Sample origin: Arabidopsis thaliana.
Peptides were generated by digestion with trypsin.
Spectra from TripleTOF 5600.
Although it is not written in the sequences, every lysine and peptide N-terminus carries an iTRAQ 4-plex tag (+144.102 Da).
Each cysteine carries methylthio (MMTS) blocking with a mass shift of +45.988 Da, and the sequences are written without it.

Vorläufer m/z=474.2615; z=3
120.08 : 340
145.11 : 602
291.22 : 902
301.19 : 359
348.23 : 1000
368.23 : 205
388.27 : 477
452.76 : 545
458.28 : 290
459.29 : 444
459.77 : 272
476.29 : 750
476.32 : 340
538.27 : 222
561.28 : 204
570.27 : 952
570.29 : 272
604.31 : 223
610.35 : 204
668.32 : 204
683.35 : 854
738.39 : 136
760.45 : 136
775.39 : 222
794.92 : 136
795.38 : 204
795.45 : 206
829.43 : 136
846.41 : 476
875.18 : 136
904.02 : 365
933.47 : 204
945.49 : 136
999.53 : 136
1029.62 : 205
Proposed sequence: YFDIYVQGK - high, 99%
Modified residues: only the fixed ones
Formula: C63[13C]6H101N13[15N]2O17
Bonds covered: 6 of 8
Peak labels: 120.08 F immonium; 145.11 intact tag; 291.22 y1; 348.23 y2; 458.28 y3-H2O; 476.29 y3; 570.27 b3; 683.35 b4; 846.41 b5; 945.49 b6